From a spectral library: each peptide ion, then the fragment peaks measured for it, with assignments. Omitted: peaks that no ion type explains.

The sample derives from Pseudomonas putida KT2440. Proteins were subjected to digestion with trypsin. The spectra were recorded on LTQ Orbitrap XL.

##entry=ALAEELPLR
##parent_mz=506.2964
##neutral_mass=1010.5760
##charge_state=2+
70.066=46 <P immonium> / 86.097=100 <L/I immonium> / 157.133=56 <a2> / 175.118=17 <y1> / 185.128=31 <b2> / 201.088=3 <int(AE)> /
385.257=6 <y3> / 627.377=10 <y5> / 724.373=3 <b7> / 756.420=7 <y6> / 827.460=32 <y7>
END
Confidence in the match: high, 99%

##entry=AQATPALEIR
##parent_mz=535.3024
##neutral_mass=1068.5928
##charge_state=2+
86.097=11 <L/I immonium> / 172.108=4 <a2> / 173.092=9 <int(AT)> / 175.118=10 <y1> / 183.076=40 <b2-NH3> / 200.102=100 <b2> /
271.139=31 <b3> / 288.202=15 <y2> / 349.711=11 <y6++> / 355.160=2 <b4-NH3> / 372.187=7 <b4> / 426.751=6 <y8-H2O++> /
490.779=5 <y9-H2O++> / 698.416=99 <y6> / 799.463=26 <y7> / 852.494=2 <y8-H2O> / 870.502=76 <y8>
END
Confidence in the match: high, 99%

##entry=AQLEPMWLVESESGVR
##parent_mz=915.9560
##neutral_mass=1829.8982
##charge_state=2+
175.118=5 <y1> / 183.076=10 <b2-NH3> / 200.102=70 <b2> / 243.133=6 <int(LE)> / 313.187=26 <b3> / 442.228=8 <b4> /
634.311=5 <y6> / 695.346=9 <y12++> / 763.353=13 <y7> / 862.428=17 <y8> / 975.506=17 <y9> / 1161.593=15 <y10> /
1389.677=100 <y12> / 1518.720=6 <y13> / 1631.821=8 <y14>
END
Confidence in the match: high, 99%